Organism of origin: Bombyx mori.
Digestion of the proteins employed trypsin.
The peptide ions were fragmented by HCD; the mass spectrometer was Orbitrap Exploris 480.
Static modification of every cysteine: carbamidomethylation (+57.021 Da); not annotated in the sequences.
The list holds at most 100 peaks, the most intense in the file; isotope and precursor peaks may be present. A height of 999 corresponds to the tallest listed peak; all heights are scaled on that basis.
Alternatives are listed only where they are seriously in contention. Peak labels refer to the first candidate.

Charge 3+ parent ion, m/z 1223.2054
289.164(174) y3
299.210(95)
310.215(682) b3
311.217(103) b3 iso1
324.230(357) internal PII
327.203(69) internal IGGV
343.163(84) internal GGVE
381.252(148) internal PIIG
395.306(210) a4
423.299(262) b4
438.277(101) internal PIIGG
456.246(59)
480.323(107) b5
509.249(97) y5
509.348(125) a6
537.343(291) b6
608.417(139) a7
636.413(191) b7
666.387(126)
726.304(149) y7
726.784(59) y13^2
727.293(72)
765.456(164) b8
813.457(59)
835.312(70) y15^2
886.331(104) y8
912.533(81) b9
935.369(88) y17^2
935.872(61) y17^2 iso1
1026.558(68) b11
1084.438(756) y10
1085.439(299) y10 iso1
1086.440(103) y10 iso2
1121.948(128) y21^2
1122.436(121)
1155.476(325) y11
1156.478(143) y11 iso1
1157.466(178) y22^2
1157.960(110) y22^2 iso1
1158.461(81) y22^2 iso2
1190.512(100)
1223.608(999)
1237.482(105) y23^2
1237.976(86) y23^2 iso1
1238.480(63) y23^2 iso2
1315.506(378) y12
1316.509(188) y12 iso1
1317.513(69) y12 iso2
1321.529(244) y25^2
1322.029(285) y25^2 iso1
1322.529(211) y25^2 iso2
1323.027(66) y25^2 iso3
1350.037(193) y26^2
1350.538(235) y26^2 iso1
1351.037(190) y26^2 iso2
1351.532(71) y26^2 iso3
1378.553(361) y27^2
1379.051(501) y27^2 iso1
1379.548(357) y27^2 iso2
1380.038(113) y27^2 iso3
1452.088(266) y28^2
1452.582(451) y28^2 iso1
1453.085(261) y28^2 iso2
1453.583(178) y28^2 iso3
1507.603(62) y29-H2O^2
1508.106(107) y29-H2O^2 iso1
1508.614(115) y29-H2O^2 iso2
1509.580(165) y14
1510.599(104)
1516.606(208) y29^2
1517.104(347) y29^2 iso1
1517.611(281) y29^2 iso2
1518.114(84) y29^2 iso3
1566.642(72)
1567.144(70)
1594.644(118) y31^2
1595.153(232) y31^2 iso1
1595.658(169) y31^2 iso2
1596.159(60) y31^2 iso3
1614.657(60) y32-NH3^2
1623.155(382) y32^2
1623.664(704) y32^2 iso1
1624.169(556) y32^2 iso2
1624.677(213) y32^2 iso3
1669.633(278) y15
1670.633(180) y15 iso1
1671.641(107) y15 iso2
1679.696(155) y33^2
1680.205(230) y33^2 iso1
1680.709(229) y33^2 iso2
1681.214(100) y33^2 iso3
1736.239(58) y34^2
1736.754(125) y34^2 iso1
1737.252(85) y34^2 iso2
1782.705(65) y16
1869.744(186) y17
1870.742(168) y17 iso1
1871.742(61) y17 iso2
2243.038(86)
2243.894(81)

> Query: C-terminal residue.
Arginine, symbol R.

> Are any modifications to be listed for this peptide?
Modifications to report: none.

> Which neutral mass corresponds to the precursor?
In daltons, 3666.594, from (m/z − 1.00728) × 3.

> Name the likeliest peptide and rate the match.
{"VPIIGGVEFGGPACAGGCVSICGHCAPTCGCGYGGR": "99%"}

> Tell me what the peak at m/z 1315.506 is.
m/z: 1315.506 | Ion: y12 | Description: the last 12 residues (CAPTCGCGYGGR), charge 1+